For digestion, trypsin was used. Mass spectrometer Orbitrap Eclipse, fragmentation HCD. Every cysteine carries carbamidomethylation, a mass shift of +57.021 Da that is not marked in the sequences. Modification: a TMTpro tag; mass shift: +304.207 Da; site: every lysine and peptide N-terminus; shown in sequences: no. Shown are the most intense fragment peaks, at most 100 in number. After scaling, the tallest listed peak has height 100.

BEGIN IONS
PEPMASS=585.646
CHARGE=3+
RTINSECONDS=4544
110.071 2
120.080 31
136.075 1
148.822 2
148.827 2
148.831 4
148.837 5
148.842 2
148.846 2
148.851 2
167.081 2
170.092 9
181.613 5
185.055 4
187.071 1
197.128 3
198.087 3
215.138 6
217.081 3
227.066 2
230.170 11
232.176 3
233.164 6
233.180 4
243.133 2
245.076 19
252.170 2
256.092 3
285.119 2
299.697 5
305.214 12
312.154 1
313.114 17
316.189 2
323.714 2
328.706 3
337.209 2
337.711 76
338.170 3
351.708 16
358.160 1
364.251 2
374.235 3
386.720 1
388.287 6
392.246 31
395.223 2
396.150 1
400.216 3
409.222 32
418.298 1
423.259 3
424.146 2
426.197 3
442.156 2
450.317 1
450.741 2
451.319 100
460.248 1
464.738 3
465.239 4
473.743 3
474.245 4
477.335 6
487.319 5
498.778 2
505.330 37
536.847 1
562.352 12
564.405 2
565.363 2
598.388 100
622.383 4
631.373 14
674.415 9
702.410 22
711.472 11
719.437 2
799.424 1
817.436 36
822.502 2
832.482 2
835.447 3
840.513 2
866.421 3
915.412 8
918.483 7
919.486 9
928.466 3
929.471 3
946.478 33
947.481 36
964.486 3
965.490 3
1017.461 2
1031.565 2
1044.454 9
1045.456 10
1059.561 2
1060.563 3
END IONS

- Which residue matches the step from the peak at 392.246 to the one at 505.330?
  Observed 113.084, residue mass 113.084, matched to leucine or isoleucine (L/I).

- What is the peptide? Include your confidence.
  SLGS(ph)ADELFK
Probability: 99%

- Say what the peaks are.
  120.080	immonium F
187.071	internal-AD
215.138	internal-EL-CO
217.081	internal-DE-CO
227.066	internal-DE-H2O
243.133	internal-EL
245.076	internal-DE
299.697	y2^2
305.214	whole tag
358.160	internal-DEL
364.251	a1
392.246	b1
451.319	y1
477.335	a2
487.319	b2-H2O
505.330	b2
562.352	b3
598.388	y2
631.373	b4-H3PO4
702.410	b5-H3PO4
711.472	y3
817.436	b6-H3PO4
822.502	y4-H2O
840.513	y4
915.412	b6
946.478	b7-H3PO4
947.481	b7-H3PO4 iso1
1044.454	b7
1045.456	b7 iso1
1059.561	b8-H3PO4